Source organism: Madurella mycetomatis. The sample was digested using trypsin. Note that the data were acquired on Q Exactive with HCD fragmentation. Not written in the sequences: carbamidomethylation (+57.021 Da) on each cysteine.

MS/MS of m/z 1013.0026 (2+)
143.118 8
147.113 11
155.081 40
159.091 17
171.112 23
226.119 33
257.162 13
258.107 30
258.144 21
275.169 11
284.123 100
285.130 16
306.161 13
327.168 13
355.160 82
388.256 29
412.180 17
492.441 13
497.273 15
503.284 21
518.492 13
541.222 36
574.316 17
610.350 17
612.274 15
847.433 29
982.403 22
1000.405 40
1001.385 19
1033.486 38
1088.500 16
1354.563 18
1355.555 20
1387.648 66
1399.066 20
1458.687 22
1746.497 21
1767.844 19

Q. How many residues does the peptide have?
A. The peptide has 19 residues.

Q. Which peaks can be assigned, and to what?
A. y1 = 147.11 | y2 = 275.17 | y3 = 388.26 | y4 = 503.28 | y5 = 574.32 | y7 = 847.43 | y9 = 1033.49 | y12 = 1387.65 | y13 = 1458.69 | b2 = 171.11 | y2-H2O = 257.16 | y2-NH3 = 258.14 | a2 = 143.12 | GEA internal = 258.11 | PGE internal = 284.12 | PQE internal = 355.16 | PQEG internal = 412.18 | PQEGE internal = 541.22 | Imm-W = 159.09

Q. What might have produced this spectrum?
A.
  GLLPGEAPQEGESWADIQK, 99%

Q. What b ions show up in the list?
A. b2.

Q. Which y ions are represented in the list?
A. y1, y2, y3, y4, y5, y7, y9, y12 and y13.

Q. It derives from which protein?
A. Aromatic-L-amino-acid decarboxylase (MMYC01_203608, A0A175W9X4), residues 40 to 58.

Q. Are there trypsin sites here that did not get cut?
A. No site was missed.